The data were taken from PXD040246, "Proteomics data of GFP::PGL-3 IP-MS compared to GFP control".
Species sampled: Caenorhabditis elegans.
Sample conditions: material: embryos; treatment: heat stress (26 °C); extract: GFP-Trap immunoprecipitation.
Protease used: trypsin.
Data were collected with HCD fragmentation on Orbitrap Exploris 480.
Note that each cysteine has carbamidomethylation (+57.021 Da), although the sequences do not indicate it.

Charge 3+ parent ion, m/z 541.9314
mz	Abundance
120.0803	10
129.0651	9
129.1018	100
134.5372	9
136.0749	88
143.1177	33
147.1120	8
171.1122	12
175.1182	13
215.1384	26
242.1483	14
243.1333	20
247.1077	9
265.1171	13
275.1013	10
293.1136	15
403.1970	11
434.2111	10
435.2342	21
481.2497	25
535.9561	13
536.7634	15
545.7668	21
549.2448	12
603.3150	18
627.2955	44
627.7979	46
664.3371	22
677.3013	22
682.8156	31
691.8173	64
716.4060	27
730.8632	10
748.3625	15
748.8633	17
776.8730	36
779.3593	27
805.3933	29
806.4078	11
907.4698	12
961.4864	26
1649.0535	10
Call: AGLEYEGVKQDQMR
Probability correct: 0.99
Theoretical neutral mass: 1622.7723 Da
Precursor error: +0.1 ppm
Intensity explained: 69%
Source protein: RNA polymerase-associated protein CTR9 (ctr-9, Q03560)
Residues: 81-94
Order not shown by the fragments: G7-V8, Q12-M13
Assignments:
m/z 136.0749: Y immonium
m/z 691.8173: y11²⁺
m/z 627.7979: y10²⁺ M+1
m/z 627.2955: y10²⁺
m/z 776.8730: y13²⁺
m/z 143.1177: internal GL-CO
m/z 682.8156: y11-H2O²⁺
m/z 805.3933: y6
m/z 961.4864: y8
m/z 215.1384: internal LE-CO
m/z 481.2497: y8²⁺
m/z 677.3013: y5
m/z 545.7668: y9²⁺
m/z 243.1333: internal LE
m/z 748.8633: y12²⁺ M+1
m/z 536.7634: y9-H2O²⁺
m/z 748.3625: y12²⁺
m/z 293.1136: internal EY
m/z 242.1483: b3
m/z 175.1182: y1
m/z 265.1171: internal EY-CO
m/z 171.1122: internal GL
m/z 549.2448: y4
m/z 403.1970: y6²⁺
m/z 434.2111: y3
m/z 275.1013: internal EY-H2O
m/z 129.0651: b2